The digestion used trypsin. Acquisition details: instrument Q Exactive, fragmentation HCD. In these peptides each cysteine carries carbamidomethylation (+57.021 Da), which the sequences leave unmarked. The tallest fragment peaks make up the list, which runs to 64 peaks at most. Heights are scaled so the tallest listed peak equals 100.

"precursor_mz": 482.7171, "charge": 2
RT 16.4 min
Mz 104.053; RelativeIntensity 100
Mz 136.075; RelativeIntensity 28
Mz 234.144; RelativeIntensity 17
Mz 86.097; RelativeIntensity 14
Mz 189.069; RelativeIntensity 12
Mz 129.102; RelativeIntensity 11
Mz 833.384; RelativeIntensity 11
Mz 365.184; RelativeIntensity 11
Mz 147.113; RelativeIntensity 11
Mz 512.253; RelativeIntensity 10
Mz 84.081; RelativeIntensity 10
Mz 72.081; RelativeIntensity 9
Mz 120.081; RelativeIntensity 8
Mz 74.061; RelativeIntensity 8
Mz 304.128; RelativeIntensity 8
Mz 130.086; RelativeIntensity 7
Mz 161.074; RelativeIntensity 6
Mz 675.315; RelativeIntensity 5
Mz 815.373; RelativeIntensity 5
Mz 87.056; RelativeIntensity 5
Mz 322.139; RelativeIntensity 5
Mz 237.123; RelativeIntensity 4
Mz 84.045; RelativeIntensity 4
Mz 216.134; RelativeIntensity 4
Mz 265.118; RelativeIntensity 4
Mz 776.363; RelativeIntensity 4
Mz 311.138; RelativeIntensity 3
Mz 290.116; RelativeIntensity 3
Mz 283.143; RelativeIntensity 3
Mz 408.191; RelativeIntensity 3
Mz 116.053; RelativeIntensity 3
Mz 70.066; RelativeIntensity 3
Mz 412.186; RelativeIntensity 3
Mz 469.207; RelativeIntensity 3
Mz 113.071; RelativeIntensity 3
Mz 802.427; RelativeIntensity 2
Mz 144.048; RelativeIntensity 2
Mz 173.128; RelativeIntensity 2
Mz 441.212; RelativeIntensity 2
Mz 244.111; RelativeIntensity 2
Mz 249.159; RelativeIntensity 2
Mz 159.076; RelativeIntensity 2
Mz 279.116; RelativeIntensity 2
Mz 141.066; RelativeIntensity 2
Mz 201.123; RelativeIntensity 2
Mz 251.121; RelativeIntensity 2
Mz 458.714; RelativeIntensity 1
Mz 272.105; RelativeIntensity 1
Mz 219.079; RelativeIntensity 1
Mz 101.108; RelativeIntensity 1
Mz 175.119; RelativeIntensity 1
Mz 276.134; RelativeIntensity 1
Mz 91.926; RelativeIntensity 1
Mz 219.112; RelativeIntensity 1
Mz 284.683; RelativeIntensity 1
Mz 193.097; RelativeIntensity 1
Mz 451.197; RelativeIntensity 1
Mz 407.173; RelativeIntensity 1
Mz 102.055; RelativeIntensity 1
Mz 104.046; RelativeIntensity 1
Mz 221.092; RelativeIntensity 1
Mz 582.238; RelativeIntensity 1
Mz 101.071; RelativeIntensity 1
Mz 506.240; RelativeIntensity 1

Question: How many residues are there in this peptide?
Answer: The peptide has 8 residues.

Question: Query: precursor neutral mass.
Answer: 963.420 Da, i.e. (m/z − 1.00728) × 2.

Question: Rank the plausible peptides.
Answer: MGTYFMSK
ID confidence: very high
Runners-up: none found

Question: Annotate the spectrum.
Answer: 74.061 [immonium T], 84.081 [immonium K-NH3], 101.108 [immonium K], 104.053 [immonium M], 120.081 [immonium F], 129.102 [y1-H2O], 130.086 [y1-NH3], 136.075 [immonium Y], 141.066 [internal GT-H2O], 147.113 [y1], 159.076 [internal GT], 161.074 [a2], 189.069 [b2], 216.134 [y2-H2O], 219.079 [internal MS], 234.144 [y2], 237.123 [internal TY-CO], 251.121 [internal FM-CO], 265.118 [internal TY], 272.105 [b3-H2O], 279.116 [internal FM], 283.143 [internal YF-CO], 290.116 [b3], 304.128 [internal GTY-H2O], 311.138 [internal YF], 322.139 [internal GTY], 365.184 [y3], 408.191 [y7-H2O++], 412.186 [internal TYF], 469.207 [internal GTYF], 512.253 [y4], 582.238 [b5-H2O], 675.315 [y5], 776.363 [y6], 815.373 [y7-H2O], 833.384 [y7]

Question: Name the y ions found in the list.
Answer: y1, y2, y3, y4, y5, y6 and y7.